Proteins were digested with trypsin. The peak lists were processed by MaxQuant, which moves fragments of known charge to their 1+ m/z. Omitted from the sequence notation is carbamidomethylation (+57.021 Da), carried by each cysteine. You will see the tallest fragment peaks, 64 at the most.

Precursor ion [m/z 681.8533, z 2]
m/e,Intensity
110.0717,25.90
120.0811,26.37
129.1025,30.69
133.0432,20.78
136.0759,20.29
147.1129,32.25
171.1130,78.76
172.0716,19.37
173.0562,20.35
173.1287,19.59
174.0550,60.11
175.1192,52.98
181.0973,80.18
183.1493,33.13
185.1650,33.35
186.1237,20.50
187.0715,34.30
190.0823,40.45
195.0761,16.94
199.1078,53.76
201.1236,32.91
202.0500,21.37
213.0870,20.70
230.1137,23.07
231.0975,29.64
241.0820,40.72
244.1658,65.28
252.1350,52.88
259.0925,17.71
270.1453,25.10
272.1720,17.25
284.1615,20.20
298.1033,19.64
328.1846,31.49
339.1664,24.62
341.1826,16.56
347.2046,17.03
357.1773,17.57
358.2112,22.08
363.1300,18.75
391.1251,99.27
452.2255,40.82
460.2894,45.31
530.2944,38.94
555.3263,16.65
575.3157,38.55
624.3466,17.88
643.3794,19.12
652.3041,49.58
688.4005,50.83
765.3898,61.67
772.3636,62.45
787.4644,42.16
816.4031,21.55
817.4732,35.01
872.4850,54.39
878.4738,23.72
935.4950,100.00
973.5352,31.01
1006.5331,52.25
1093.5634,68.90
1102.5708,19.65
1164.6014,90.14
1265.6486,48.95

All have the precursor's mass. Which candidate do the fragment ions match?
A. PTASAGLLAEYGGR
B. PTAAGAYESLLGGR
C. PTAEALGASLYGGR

A
Matches (b and y ions) = 13 for A, 7 for B and 7 for C.

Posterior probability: 99%
Ion assignments: 136.08: imm(Y), 171.11: a2, 175.12: y1, 181.10: b2-H2O, 199.11: b2, 230.11: internal ASA, 252.14: b3-H2O, 270.15: b3, 339.17: b4-H2O, 357.18: b4, 452.23: y4, 652.30: y6, 765.39: y7, 878.47: y8, 935.50: y9, 1006.53: y10, 1093.56: y11, 1164.60: y12, 1265.65: y13